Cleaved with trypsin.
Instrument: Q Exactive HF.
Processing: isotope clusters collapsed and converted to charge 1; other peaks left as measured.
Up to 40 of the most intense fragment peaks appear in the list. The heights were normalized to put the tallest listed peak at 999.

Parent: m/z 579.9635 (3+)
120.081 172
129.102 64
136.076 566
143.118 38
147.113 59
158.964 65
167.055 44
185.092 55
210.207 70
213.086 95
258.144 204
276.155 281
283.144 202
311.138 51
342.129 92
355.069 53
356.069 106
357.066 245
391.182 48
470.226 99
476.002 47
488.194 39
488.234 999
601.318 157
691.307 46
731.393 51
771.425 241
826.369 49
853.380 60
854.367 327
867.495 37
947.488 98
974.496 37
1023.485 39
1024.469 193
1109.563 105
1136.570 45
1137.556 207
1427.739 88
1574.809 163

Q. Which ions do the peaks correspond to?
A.
147.113  y1+
276.155  y2+
391.182  y3+
488.234  y4+
601.318  y5+
771.425  y7+
1427.739  y12+
1574.809  y13+
311.138  b2+
854.367  b6+
1024.469  b8+
1137.556  b9+
129.102  y1-H2O+
258.144  y2-H2O+
470.226  y4-H2O+
283.144  a2+
826.369  a6+
1109.563  a9+
185.092  int. PD-CO
213.086  int. PD
342.129  int. PDE
120.081  imm(F)
136.076  imm(Y)

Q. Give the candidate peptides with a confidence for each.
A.
- YFEREQ[Deamidated]IGLIPDEK, 90%
- YFEREQIGLIPDEK as its M+1 isotope, 5%

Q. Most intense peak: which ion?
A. m/z 488.234: y4+, the last 4 residues (PDEK), charge 1+.